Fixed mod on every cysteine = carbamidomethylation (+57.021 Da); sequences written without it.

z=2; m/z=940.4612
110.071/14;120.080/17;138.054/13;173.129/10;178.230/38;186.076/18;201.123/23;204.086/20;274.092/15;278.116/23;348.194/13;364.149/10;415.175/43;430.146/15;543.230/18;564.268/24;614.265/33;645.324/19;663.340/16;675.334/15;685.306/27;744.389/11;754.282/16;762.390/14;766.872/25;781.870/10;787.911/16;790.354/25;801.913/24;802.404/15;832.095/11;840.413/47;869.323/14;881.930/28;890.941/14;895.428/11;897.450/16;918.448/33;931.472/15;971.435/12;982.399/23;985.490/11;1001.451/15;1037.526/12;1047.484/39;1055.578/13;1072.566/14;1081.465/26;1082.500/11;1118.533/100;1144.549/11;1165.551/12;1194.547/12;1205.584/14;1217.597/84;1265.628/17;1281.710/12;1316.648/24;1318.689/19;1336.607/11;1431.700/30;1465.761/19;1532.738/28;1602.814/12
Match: SLFTDVVAEKDLFHCV (prob. 90%)
Modified residues: only the fixed ones
Elemental formula: C85H130N20O26S
Theoretical neutral mass: 1878.9186 Da
Error: -5.7 ppm
Bond coverage: 14 of 15
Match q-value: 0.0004
Cleavage: one end was not made by the enzyme
Order taken from the database: S1-L2
Matched peaks: 110.071 = immonium H | 120.080 = immonium F | 173.129 = a2 | 201.123 = b2 | 278.116 = y2 | 348.194 = b3 | 364.149 = internal-FTD | 415.175 = y3 | 564.268 = b5 | 645.324 = b6-H2O | 663.340 = b6 | 675.334 = y5 | 744.389 = b7-H2O | 762.390 = b7 | 766.872 = y13^2+ | 790.354 = y6 | 801.913 = b14^2+ | 840.413 = y14^2+ | 881.930 = b15^2+ | 918.448 = y7 | 931.472 = prec-H2O^2+ | 1047.484 = y8 | 1072.566 = b10-H2O | 1118.533 = y9 | 1205.584 = b11 | 1217.597 = y10 | 1316.648 = y11 | 1318.689 = b12 | 1431.700 = y12 | 1465.761 = b13 | 1532.738 = y13 | 1602.814 = b14

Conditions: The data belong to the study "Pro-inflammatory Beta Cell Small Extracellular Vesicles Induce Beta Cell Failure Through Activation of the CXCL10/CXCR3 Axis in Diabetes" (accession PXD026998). Sample: Mus musculus. The sample: strain: MIN6; material: small extracellular vesicles from beta cells; treatment: pro-inflammatory cytokines. The proteins had been digested by trypsin. Instrument: Orbitrap Fusion Lumos, HCD.